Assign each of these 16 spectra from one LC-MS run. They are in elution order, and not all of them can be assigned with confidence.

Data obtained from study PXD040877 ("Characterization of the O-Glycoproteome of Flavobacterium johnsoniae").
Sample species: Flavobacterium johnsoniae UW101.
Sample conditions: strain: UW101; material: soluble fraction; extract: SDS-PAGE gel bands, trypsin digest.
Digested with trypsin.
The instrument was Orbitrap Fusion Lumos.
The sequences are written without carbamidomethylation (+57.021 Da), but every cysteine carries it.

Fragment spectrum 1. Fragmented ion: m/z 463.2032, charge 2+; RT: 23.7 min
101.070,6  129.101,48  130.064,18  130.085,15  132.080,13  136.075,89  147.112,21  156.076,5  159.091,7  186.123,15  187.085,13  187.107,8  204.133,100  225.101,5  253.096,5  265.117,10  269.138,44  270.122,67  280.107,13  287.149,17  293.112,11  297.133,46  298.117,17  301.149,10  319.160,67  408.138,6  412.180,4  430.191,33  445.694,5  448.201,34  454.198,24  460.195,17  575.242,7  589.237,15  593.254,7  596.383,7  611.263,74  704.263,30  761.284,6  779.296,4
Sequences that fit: {"QWYEDGK": "99%"}
Chemical formula: C42H56N10O14
Bonds covered: 5 of 6
Order not fixed by the main ion series: Q1-W2
Fragment annotation:
101.070,6[a1]  129.101,48[y1-H2O]  130.064,18[n/a]  130.085,15[y1-NH3]  132.080,13[n/a]  136.075,89[immonium Y]  147.112,21[y1]  156.076,5[n/a]  159.091,7[immonium W]  186.123,15[y2-H2O]  187.085,13[n/a]  187.107,8[y2-NH3]  204.133,100[y2]  225.101,5[n/a]  253.096,5[n/a]  265.117,10[int YE-CO]  269.138,44[n/a]  270.122,67[n/a]  280.107,13[n/a]  287.149,17[a2]  293.112,11[int YE]  297.133,46[b2-H2O]  298.117,17[b2-NH3]  301.149,10[y3-H2O]  319.160,67[y3]  408.138,6[int YED]  412.180,4[n/a]  430.191,33[y4-H2O]  445.694,5[n/a]  448.201,34[y4]  454.198,24[parent-H2O++]  460.195,17[b3-H2O]  575.242,7[n/a]  589.237,15[b4-H2O]  593.254,7[y5-H2O]  596.383,7[n/a]  611.263,74[y5]  704.263,30[b5-H2O]  761.284,6[b6-H2O]  779.296,4[b6]

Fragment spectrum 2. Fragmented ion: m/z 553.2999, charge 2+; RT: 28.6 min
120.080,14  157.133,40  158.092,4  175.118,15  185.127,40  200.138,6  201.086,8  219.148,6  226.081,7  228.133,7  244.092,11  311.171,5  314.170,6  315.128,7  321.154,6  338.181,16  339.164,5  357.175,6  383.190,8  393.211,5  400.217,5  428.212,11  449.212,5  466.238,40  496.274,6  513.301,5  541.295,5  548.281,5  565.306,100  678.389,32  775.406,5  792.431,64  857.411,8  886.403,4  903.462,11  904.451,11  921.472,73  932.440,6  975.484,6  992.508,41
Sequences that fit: {"LAENIVQYR": "99%"}
Chemical formula: C49H80N14O15
Bonds covered: 8 of 8
Order not fixed by the main ion series: none
Fragment annotation:
120.080,14[n/a]  157.133,40[a2]  158.092,4[y1-NH3]  175.118,15[y1]  185.127,40[b2]  200.138,6[int NI-CO]  201.086,8[int AE]  219.148,6[n/a]  226.081,7[int EN-H2O]  228.133,7[int NI]  244.092,11[int EN]  311.171,5[n/a]  314.170,6[b3]  315.128,7[int AEN]  321.154,6[y2-NH3]  338.181,16[y2]  339.164,5[int ENI-H2O]  357.175,6[int ENI]  383.190,8[n/a]  393.211,5[n/a]  400.217,5[a4]  428.212,11[b4]  449.212,5[y3-NH3]  466.238,40[y3]  496.274,6[n/a]  513.301,5[a5]  541.295,5[b5]  548.281,5[y4-NH3]  565.306,100[y4]  678.389,32[y5]  775.406,5[y6-NH3]  792.431,64[y6]  857.411,8[n/a]  886.403,4[n/a]  903.462,11[y7-H2O]  904.451,11[y7-NH3]  921.472,73[y7]  932.440,6[n/a]  975.484,6[y8-NH3]  992.508,41[y8]

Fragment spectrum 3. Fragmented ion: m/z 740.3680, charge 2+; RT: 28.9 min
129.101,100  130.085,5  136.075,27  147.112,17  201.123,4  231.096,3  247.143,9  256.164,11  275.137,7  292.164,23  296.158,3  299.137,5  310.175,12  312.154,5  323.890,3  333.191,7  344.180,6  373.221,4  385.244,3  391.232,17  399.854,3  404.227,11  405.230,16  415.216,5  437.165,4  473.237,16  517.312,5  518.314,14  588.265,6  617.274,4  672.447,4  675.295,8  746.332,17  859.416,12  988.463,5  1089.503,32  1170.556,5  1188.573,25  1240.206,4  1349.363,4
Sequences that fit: {"YKVTELASDYYK": "99%"}
Chemical formula: C69H102N14O22
Bonds covered: 10 of 11
Order not fixed by the main ion series: Y1-K2
Fragment annotation:
129.101,100[y1-H2O]  130.085,5[y1-NH3]  136.075,27[immonium Y]  147.112,17[y1]  201.123,4[int VT]  231.096,3[int TE]  247.143,9[n/a]  256.164,11[n/a]  275.137,7[b2-NH3]  292.164,23[b2]  296.158,3[n/a]  299.137,5[n/a]  310.175,12[y2]  312.154,5[n/a]  323.890,3[n/a]  333.191,7[n/a]  344.180,6[int TEL]  373.221,4[b3-H2O]  385.244,3[n/a]  391.232,17[b3]  399.854,3[n/a]  404.227,11[n/a]  405.230,16[n/a]  415.216,5[int TELA]  437.165,4[int ASDY]  473.237,16[y3]  517.312,5[n/a]  518.314,14[n/a]  588.265,6[y4]  617.274,4[n/a]  672.447,4[n/a]  675.295,8[y5]  746.332,17[y6]  859.416,12[y7]  988.463,5[y8]  1089.503,32[y9]  1170.556,5[b10]  1188.573,25[y10]  1240.206,4[n/a]  1349.363,4[n/a]

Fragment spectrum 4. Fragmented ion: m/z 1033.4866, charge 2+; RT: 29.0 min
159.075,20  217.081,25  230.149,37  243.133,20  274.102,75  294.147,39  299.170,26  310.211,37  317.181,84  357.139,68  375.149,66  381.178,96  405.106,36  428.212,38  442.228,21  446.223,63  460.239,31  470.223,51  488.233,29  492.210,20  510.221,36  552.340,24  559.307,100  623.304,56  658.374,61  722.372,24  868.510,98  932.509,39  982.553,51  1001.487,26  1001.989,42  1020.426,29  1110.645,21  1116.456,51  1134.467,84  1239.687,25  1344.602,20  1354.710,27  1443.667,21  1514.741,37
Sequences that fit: {"TGDTLCDEKNPIVLESM(+15.99)K": "99%"}
Chemical formula: C85H144N22O33S2
Bonds covered: 11 of 17
Order not fixed by the main ion series: T1-G2, C6-K9, P11-I12, M17-K18
Fragment annotation:
159.075,20[b2]  217.081,25[int DT]  230.149,37[y2-CH4SO]  243.133,20[int LE]  274.102,75[b3]  294.147,39[y2]  299.170,26[n/a]  310.211,37[int PIV]  317.181,84[y3-CH4SO]  357.139,68[b4-H2O]  375.149,66[b4]  381.178,96[y3]  405.106,36[int CDE]  428.212,38[n/a]  442.228,21[n/a]  446.223,63[y4-CH4SO]  460.239,31[a5]  470.223,51[b5-H2O]  488.233,29[b5]  492.210,20[y4-H2O]  510.221,36[y4]  552.340,24[int PIVLE]  559.307,100[y5-CH4SO]  623.304,56[y5]  658.374,61[y6-CH4SO]  722.372,24[y6]  868.510,98[y8-CH4SO]  932.509,39[y8]  982.553,51[y9-CH4SO]  1001.487,26[parent-CH4SO++]  1001.989,42[parent-CH4SO++ iso1]  1020.426,29[b9]  1110.645,21[y10-CH4SO]  1116.456,51[b10-H2O]  1134.467,84[b10]  1239.687,25[y11-CH4SO]  1344.602,20[b12]  1354.710,27[y12-CH4SO]  1443.667,21[b13]  1514.741,37[y13-CH4SO]

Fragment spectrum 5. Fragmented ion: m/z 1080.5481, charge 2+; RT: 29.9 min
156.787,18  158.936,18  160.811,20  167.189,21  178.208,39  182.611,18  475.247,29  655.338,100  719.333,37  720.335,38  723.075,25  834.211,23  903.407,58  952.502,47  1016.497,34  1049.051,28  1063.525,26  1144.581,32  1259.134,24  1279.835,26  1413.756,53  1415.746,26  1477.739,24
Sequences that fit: {"RCNLMLDKIPTVPM(+15.99)AQEK": "60%"}
Fragment annotation:
156.787,18[n/a]  158.936,18[n/a]  160.811,20[n/a]  167.189,21[n/a]  178.208,39[n/a]  182.611,18[n/a]  475.247,29[y4]  655.338,100[y6-CH4SO]  719.333,37[y6]  720.335,38[n/a]  723.075,25[n/a]  834.211,23[n/a]  903.407,58[b7]  952.502,47[y9-CH4SO]  1016.497,34[y9]  1049.051,28[n/a]  1063.525,26[n/a]  1144.581,32[b9]  1259.134,24[n/a]  1279.835,26[n/a]  1413.756,53[n/a]  1415.746,26[n/a]  1477.739,24[n/a]

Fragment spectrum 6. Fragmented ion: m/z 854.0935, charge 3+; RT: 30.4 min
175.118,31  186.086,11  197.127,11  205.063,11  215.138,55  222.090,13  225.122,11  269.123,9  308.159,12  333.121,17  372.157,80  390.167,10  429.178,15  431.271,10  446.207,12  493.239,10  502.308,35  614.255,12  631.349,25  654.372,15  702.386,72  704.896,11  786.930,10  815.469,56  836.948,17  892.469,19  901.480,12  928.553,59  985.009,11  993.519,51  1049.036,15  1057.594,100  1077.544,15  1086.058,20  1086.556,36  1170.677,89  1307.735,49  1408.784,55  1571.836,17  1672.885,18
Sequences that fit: {"EIM(+15.99)GQGQQTYTHLELLAEAQKR": "99%"}
Chemical formula: C109H178N32O37S
Bonds covered: 15 of 21
Order not fixed by the main ion series: E1-M3, G4-Q5, G6-Q8, Q20-K21
Fragment annotation:
175.118,31[y1]  186.086,11[int GQ]  197.127,11[n/a]  205.063,11[int M(+15.99)G]  215.138,55[a2]  222.090,13[n/a]  225.122,11[b2-H2O]  269.123,9[n/a]  308.159,12[n/a]  333.121,17[int M(+15.99)GQ]  372.157,80[b3-H2O]  390.167,10[b3]  429.178,15[b4-H2O]  431.271,10[y3]  446.207,12[int IM(+15.99)GQ]  493.239,10[n/a]  502.308,35[y4]  614.255,12[b6-H2O]  631.349,25[y5]  654.372,15[y11++]  702.386,72[y6]  704.896,11[y12++]  786.930,10[n/a]  815.469,56[y7]  836.948,17[y14++]  892.469,19[y15-NH3++]  901.480,12[n/a]  928.553,59[y8]  985.009,11[y17-NH3++]  993.519,51[y17++]  1049.036,15[y18-NH3++]  1057.594,100[y9]  1077.544,15[y19-NH3++]  1086.058,20[y19++]  1086.556,36[y19++ iso1]  1170.677,89[y10]  1307.735,49[y11]  1408.784,55[y12]  1571.836,17[y13]  1672.885,18[y14]

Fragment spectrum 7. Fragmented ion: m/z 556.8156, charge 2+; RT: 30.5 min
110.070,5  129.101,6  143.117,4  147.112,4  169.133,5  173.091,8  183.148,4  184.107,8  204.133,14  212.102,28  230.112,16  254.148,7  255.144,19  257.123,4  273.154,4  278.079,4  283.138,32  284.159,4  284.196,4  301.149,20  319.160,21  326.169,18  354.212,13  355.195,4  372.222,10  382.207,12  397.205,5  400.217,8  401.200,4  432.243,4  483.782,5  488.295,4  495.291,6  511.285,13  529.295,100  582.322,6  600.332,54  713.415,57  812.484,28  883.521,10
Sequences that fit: {"AGTAVLAPLDGK": "99%"}
Chemical formula: C49H85N13O16
Bonds covered: 9 of 11
Order not fixed by the main ion series: A1-T3
Fragment annotation:
110.070,5[n/a]  129.101,6[y1-H2O]  143.117,4[n/a]  147.112,4[y1]  169.133,5[n/a]  173.091,8[int TA]  183.148,4[n/a]  184.107,8[n/a]  204.133,14[y2]  212.102,28[b3-H2O]  230.112,16[b3]  254.148,7[n/a]  255.144,19[n/a]  257.123,4[n/a]  273.154,4[a4]  278.079,4[n/a]  283.138,32[b4-H2O]  284.159,4[n/a]  284.196,4[int AVL]  301.149,20[b4]  319.160,21[y3]  326.169,18[int PLD]  354.212,13[n/a]  355.195,4[n/a]  372.222,10[a5]  382.207,12[b5-H2O]  397.205,5[int APLD]  400.217,8[b5]  401.200,4[n/a]  432.243,4[y4]  483.782,5[y10-H2O++]  488.295,4[n/a]  495.291,6[b6-H2O]  511.285,13[y5-H2O]  529.295,100[y5]  582.322,6[y6-H2O]  600.332,54[y6]  713.415,57[y7]  812.484,28[y8]  883.521,10[y9]

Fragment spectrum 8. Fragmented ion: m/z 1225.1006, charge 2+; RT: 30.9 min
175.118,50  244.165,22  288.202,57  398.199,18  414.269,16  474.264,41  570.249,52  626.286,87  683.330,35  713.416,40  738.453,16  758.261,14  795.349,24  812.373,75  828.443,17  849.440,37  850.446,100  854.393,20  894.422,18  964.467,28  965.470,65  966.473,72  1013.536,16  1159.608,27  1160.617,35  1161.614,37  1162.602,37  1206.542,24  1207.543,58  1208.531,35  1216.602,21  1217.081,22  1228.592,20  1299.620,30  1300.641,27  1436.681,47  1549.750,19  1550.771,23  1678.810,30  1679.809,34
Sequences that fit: {"DKDGNLKEIHANFIIDSSGYGR": "90%"}
Chemical formula: C106H165N31O36
Bonds covered: 8 of 21
Order not fixed by the main ion series: D1-K7, N12-I14, I15-D16, S17-G21
Fragment annotation:
175.118,50[y1]  244.165,22[n/a]  288.202,57[n/a]  398.199,18[n/a]  414.269,16[n/a]  474.264,41[n/a]  570.249,52[n/a]  626.286,87[y6]  683.330,35[n/a]  713.416,40[n/a]  738.453,16[n/a]  758.261,14[n/a]  795.349,24[n/a]  812.373,75[n/a]  828.443,17[n/a]  849.440,37[n/a]  850.446,100[n/a]  854.393,20[y8]  894.422,18[n/a]  964.467,28[n/a]  965.470,65[n/a]  966.473,72[n/a]  1013.536,16[n/a]  1159.608,27[n/a]  1160.617,35[n/a]  1161.614,37[n/a]  1162.602,37[n/a]  1206.542,24[n/a]  1207.543,58[n/a]  1208.531,35[n/a]  1216.602,21[parent-NH3++]  1217.081,22[n/a]  1228.592,20[y11]  1299.620,30[y12]  1300.641,27[n/a]  1436.681,47[y13]  1549.750,19[y14]  1550.771,23[n/a]  1678.810,30[y15]  1679.809,34[y15 iso1]

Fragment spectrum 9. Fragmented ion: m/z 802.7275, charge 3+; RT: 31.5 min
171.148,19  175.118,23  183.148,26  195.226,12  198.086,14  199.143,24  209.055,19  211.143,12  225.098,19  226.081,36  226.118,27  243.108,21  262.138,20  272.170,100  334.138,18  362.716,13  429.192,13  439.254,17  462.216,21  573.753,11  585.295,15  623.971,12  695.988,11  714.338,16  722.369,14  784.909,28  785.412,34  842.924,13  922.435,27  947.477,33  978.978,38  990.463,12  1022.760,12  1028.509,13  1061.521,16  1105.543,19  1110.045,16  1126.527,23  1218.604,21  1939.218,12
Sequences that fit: {"NQPIIDYHNHLNPQFIAEDK": "90%"}
Chemical formula: C108H160N30O33
Bonds covered: 6 of 19
Order not fixed by the main ion series: N1-Q2, P3-L11, P13-Q14, F15-I16, A17-E18, D19-K20
Fragment annotation:
171.148,19[n/a]  175.118,23[n/a]  183.148,26[n/a]  195.226,12[n/a]  198.086,14[n/a]  199.143,24[n/a]  209.055,19[n/a]  211.143,12[n/a]  225.098,19[b2-H2O]  226.081,36[b2-NH3]  226.118,27[n/a]  243.108,21[b2]  262.138,20[y2]  272.170,100[n/a]  334.138,18[n/a]  362.716,13[n/a]  429.192,13[n/a]  439.254,17[int PIID]  462.216,21[y4]  573.753,11[n/a]  585.295,15[n/a]  623.971,12[n/a]  695.988,11[n/a]  714.338,16[n/a]  722.369,14[y6]  784.909,28[n/a]  785.412,34[n/a]  842.924,13[n/a]  922.435,27[n/a]  947.477,33[y8]  978.978,38[n/a]  990.463,12[n/a]  1022.760,12[n/a]  1028.509,13[n/a]  1061.521,16[y9]  1105.543,19[n/a]  1110.045,16[n/a]  1126.527,23[n/a]  1218.604,21[n/a]  1939.218,12[n/a]

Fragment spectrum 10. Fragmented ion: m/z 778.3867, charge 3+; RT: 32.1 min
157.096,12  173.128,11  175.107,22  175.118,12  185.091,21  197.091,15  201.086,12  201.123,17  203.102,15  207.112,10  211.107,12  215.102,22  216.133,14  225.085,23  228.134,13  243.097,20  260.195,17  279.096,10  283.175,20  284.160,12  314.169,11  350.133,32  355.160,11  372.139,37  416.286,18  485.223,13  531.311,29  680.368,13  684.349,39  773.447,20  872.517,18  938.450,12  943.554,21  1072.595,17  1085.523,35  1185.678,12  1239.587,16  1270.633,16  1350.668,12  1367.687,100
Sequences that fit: {"TTTSLAYDIPGKFEETRFEK": "90%"}
Chemical formula: C105H161N25O35
Bonds covered: 6 of 19
Order not fixed by the main ion series: T3-I9, G11-K12, T16-K20
Fragment annotation:
157.096,12[n/a]  173.128,11[n/a]  175.107,22[a2]  175.118,12[n/a]  185.091,21[b2-H2O]  197.091,15[n/a]  201.086,12[n/a]  201.123,17[n/a]  203.102,15[b2]  207.112,10[n/a]  211.107,12[n/a]  215.102,22[n/a]  216.133,14[n/a]  225.085,23[n/a]  228.134,13[n/a]  243.097,20[n/a]  260.195,17[n/a]  279.096,10[n/a]  283.175,20[int PGK]  284.160,12[n/a]  314.169,11[n/a]  350.133,32[int AYD]  355.160,11[n/a]  372.139,37[n/a]  416.286,18[n/a]  485.223,13[n/a]  531.311,29[n/a]  680.368,13[y5]  684.349,39[y11++]  773.447,20[n/a]  872.517,18[n/a]  938.450,12[y7]  943.554,21[n/a]  1072.595,17[n/a]  1085.523,35[y8]  1185.678,12[n/a]  1239.587,16[n/a]  1270.633,16[y10]  1350.668,12[y11-NH3]  1367.687,100[y11]

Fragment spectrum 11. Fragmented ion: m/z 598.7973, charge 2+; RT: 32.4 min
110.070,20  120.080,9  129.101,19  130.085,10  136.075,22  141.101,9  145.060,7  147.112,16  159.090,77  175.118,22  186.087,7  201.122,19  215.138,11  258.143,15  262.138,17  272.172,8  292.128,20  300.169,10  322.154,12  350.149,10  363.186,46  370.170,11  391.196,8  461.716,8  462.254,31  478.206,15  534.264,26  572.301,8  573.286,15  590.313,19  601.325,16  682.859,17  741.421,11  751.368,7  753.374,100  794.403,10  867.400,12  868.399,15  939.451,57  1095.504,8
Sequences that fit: {"SGLWYQVTDK": "99%"}
Chemical formula: C55H81N13O17
Bonds covered: 8 of 9
Order not fixed by the main ion series: S1-G2
Fragment annotation:
110.070,20[n/a]  120.080,9[n/a]  129.101,19[y1-H2O]  130.085,10[y1-NH3]  136.075,22[immonium Y]  141.101,9[n/a]  145.060,7[b2]  147.112,16[y1]  159.090,77[immonium W]  175.118,22[n/a]  186.087,7[n/a]  201.122,19[int VT]  215.138,11[n/a]  258.143,15[b3]  262.138,17[y2]  272.172,8[int LW-CO]  292.128,20[int YQ]  300.169,10[int LW]  322.154,12[int WY-CO]  350.149,10[int WY]  363.186,46[y3]  370.170,11[n/a]  391.196,8[int YQV]  461.716,8[y7-NH3++]  462.254,31[y4]  478.206,15[int WYQ]  534.264,26[n/a]  572.301,8[y5-H2O]  573.286,15[y5-NH3]  590.313,19[y5]  601.325,16[n/a]  682.859,17[n/a]  741.421,11[n/a]  751.368,7[n/a]  753.374,100[y6]  794.403,10[n/a]  867.400,12[n/a]  868.399,15[n/a]  939.451,57[y7]  1095.504,8[n/a]

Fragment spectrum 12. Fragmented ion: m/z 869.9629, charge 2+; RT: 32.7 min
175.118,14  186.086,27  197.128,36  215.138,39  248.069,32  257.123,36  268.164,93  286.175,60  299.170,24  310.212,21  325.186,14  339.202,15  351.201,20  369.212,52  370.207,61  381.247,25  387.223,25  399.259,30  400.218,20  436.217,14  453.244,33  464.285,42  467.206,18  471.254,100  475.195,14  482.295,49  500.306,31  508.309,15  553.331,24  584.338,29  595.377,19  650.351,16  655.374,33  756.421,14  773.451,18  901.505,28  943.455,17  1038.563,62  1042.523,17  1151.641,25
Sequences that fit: {"SCINLIHQEVGTVIR": "99%"}
Chemical formula: C74H127N23O23S
Bonds covered: 7 of 14
Order not fixed by the main ion series: S1-C2, I3-N4, E9-I14
Fragment annotation:
175.118,14[y1]  186.086,27[n/a]  197.128,36[n/a]  215.138,39[n/a]  248.069,32[b2]  257.123,36[n/a]  268.164,93[n/a]  286.175,60[n/a]  299.170,24[n/a]  310.212,21[n/a]  325.186,14[n/a]  339.202,15[n/a]  351.201,20[n/a]  369.212,52[n/a]  370.207,61[n/a]  381.247,25[n/a]  387.223,25[y7++]  399.259,30[n/a]  400.218,20[n/a]  436.217,14[n/a]  453.244,33[n/a]  464.285,42[n/a]  467.206,18[n/a]  471.254,100[n/a]  475.195,14[b4]  482.295,49[n/a]  500.306,31[n/a]  508.309,15[n/a]  553.331,24[n/a]  584.338,29[n/a]  595.377,19[n/a]  650.351,16[n/a]  655.374,33[n/a]  756.421,14[y7-NH3]  773.451,18[y7]  901.505,28[y8]  943.455,17[n/a]  1038.563,62[y9]  1042.523,17[n/a]  1151.641,25[y10]

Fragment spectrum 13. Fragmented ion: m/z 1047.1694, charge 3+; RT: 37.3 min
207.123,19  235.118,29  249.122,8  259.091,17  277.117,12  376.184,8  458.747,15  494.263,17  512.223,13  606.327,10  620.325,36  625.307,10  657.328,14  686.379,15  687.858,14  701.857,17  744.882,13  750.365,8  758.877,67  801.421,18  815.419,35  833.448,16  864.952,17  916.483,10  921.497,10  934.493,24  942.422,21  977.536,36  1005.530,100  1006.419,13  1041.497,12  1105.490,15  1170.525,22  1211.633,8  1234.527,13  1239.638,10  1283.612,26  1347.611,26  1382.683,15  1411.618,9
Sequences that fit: {"RLSESLFTAPHYNLVIEVSM(+15.99)DEAM(+15.99)QAR": "90%"}
Chemical formula: C135H215N37O45S2
Bonds covered: 10 of 26
Order not fixed by the main ion series: R1-L6, P10-H11, E17-R27
Fragment annotation:
207.123,19[int PH-CO]  235.118,29[int PH]  249.122,8[int FT]  259.091,17[n/a]  277.117,12[n/a]  376.184,8[n/a]  458.747,15[b8-H2O++]  494.263,17[b9-H2O++]  512.223,13[int PHYN]  606.327,10[n/a]  620.325,36[b11++]  625.307,10[int PHYNL]  657.328,14[y6-CH4SO]  686.379,15[b6]  687.858,14[n/a]  701.857,17[b12++]  744.882,13[n/a]  750.365,8[b13-NH3++]  758.877,67[b13++]  801.421,18[n/a]  815.419,35[b14++]  833.448,16[b7]  864.952,17[b15++]  916.483,10[b8-H2O]  921.497,10[b16++]  934.493,24[b8]  942.422,21[y16-NH3++]  977.536,36[a9]  1005.530,100[b9]  1006.419,13[y9-CH4SO]  1041.497,12[parent-NH3+++]  1105.490,15[y10-CH4SO]  1170.525,22[n/a]  1211.633,8[n/a]  1234.527,13[y11-CH4SO]  1239.638,10[b11]  1283.612,26[n/a]  1347.611,26[y12-CH4SO]  1382.683,15[n/a]  1411.618,9[y12]

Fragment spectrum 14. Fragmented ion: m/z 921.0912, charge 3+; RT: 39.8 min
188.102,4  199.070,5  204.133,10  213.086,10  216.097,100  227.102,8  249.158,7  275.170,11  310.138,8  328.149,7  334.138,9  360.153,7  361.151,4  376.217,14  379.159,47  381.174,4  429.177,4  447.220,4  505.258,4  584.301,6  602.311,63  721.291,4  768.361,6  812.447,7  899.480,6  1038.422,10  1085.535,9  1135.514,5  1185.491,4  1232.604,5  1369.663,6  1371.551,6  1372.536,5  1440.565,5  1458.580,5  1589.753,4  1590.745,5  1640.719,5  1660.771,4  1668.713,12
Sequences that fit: {"TNYLPDFSYAGYHFGESPIPETAGK": "99%"}
Chemical formula: C128H177N29O40
Bonds covered: 15 of 24
Order not fixed by the main ion series: T1-N2, P5-Y9, G11-Y12, G15-E16, P18-I19, G24-K25
Fragment annotation:
188.102,4[a2]  199.070,5[b2-NH3]  204.133,10[y2]  213.086,10[int PD]  216.097,100[b2]  227.102,8[int PE]  249.158,7[n/a]  275.170,11[y3]  310.138,8[int PET-H2O]  328.149,7[int PET]  334.138,9[int FGE]  360.153,7[int PDF]  361.151,4[b3-H2O]  376.217,14[y4]  379.159,47[b3]  381.174,4[n/a]  429.177,4[n/a]  447.220,4[n/a]  505.258,4[y5]  584.301,6[y6-H2O]  602.311,63[y6]  721.291,4[n/a]  768.361,6[n/a]  812.447,7[y8]  899.480,6[y9]  1038.422,10[n/a]  1085.535,9[y11]  1135.514,5[y21++]  1185.491,4[n/a]  1232.604,5[y12]  1369.663,6[y13]  1371.551,6[n/a]  1372.536,5[n/a]  1440.565,5[n/a]  1458.580,5[n/a]  1589.753,4[y15]  1590.745,5[y15 iso1]  1640.719,5[n/a]  1660.771,4[y16]  1668.713,12[n/a]

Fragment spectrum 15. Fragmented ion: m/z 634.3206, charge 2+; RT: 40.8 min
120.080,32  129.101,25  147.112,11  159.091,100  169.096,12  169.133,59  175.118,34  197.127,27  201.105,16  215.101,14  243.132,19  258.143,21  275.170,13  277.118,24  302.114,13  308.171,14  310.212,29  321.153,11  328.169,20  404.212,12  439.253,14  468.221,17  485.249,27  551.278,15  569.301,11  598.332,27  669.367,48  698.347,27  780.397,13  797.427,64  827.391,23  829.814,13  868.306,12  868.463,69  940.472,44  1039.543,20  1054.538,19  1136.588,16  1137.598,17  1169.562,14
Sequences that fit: {"MPVLEFFEQK": "99%"}
Chemical formula: C60H90N12O16S
Bonds covered: 9 of 9
Order not fixed by the main ion series: none
Fragment annotation:
120.080,32[immonium F]  129.101,25[y1-H2O]  147.112,11[y1]  159.091,100[n/a]  169.096,12[n/a]  169.133,59[n/a]  175.118,34[n/a]  197.127,27[n/a]  201.105,16[a2]  215.101,14[n/a]  243.132,19[n/a]  258.143,21[y2-NH3]  275.170,13[y2]  277.118,24[n/a]  302.114,13[n/a]  308.171,14[n/a]  310.212,29[int PVL]  321.153,11[n/a]  328.169,20[b3]  404.212,12[y3]  439.253,14[int PVLE]  468.221,17[n/a]  485.249,27[n/a]  551.278,15[y4]  569.301,11[n/a]  598.332,27[n/a]  669.367,48[n/a]  698.347,27[y5]  780.397,13[n/a]  797.427,64[n/a]  827.391,23[y6]  829.814,13[n/a]  868.306,12[n/a]  868.463,69[n/a]  940.472,44[y7]  1039.543,20[y8]  1054.538,19[n/a]  1136.588,16[y9]  1137.598,17[y9 iso1]  1169.562,14[n/a]

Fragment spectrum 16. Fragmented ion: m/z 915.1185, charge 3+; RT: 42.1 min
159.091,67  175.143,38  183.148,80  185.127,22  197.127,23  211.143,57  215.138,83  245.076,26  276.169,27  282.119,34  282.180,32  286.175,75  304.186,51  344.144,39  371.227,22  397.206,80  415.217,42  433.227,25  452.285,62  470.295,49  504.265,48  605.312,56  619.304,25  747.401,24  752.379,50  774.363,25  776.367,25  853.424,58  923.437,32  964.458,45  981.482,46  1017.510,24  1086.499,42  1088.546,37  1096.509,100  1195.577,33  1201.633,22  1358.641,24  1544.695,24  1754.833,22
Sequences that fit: {"GSHFYLAFYWAQALAAQDKDAELK": "90%"}
Chemical formula: C129H183N31O36
Bonds covered: 7 of 23
Order not fixed by the main ion series: G1-H3, F4-A7, W10-A13, A16-K24
Fragment annotation:
159.091,67[immonium W]  175.143,38[n/a]  183.148,80[n/a]  185.127,22[n/a]  197.127,23[n/a]  211.143,57[n/a]  215.138,83[n/a]  245.076,26[n/a]  276.169,27[n/a]  282.119,34[b3]  282.180,32[n/a]  286.175,75[n/a]  304.186,51[n/a]  344.144,39[n/a]  371.227,22[y3-H2O]  397.206,80[n/a]  415.217,42[n/a]  433.227,25[n/a]  452.285,62[n/a]  470.295,49[n/a]  504.265,48[n/a]  605.312,56[n/a]  619.304,25[n/a]  747.401,24[n/a]  752.379,50[n/a]  774.363,25[n/a]  776.367,25[b7]  853.424,58[n/a]  923.437,32[b8]  964.458,45[n/a]  981.482,46[n/a]  1017.510,24[y9]  1086.499,42[b9]  1088.546,37[y10]  1096.509,100[n/a]  1195.577,33[n/a]  1201.633,22[y11]  1358.641,24[n/a]  1544.695,24[n/a]  1754.833,22[n/a]